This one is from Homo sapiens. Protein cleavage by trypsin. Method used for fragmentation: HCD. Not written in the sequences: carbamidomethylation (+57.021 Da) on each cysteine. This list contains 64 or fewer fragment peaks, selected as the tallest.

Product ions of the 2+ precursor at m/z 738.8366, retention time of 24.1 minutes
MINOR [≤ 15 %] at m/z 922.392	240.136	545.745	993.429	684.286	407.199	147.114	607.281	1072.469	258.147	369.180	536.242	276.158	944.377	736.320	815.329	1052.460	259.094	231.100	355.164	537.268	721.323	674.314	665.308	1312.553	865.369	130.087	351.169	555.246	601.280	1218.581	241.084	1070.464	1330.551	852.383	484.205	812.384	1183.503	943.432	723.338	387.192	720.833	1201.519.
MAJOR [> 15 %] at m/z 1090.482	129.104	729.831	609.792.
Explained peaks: 129.104 -> y1-H2O | 130.087 -> y1-NH3 | 147.114 -> y1 | 231.100 -> a2 | 241.084 -> b2-H2O | 258.147 -> y2-H2O | 259.094 -> b2 | 276.158 -> y2 | 355.164 -> int. PAGE | 369.180 -> b3-H2O | 387.192 -> b3 | 407.199 -> y3 | 484.205 -> int. PAGEE | 536.242 -> y4 | 537.268 -> b5-H2O | 545.745 -> y10 2+ | 555.246 -> int. PAGEEA | 601.280 -> y11-NH3 2+ | 607.281 -> y5 | 609.792 -> y11 2+ | 665.308 -> y12-H2O 2+ | 674.314 -> y12 2+ | 723.338 -> b7-H2O | 729.831 -> precursor-H2O 2+ | 736.320 -> y6 | 852.383 -> b8-H2O | 865.369 -> y7 | 922.392 -> y8 | 993.429 -> y9 | 1052.460 -> b10-H2O | 1070.464 -> b10 | 1072.469 -> y10-H2O | 1090.482 -> y10 | 1183.503 -> b11-H2O | 1201.519 -> b11 | 1218.581 -> y11 | 1312.553 -> b12-H2O | 1330.551 -> b12
Sequence: EEKPAGEEAEMEK, probability 0.99
Theoretical neutral mass: 1475.6450 Da; Precursor mass error: +9.2 ppm; Intensity explained: 92%; Cleavages seen: 12 of 12; From protein: CapZ-interacting protein (RCSD1, Q6JBY9); Taxon: Homo sapiens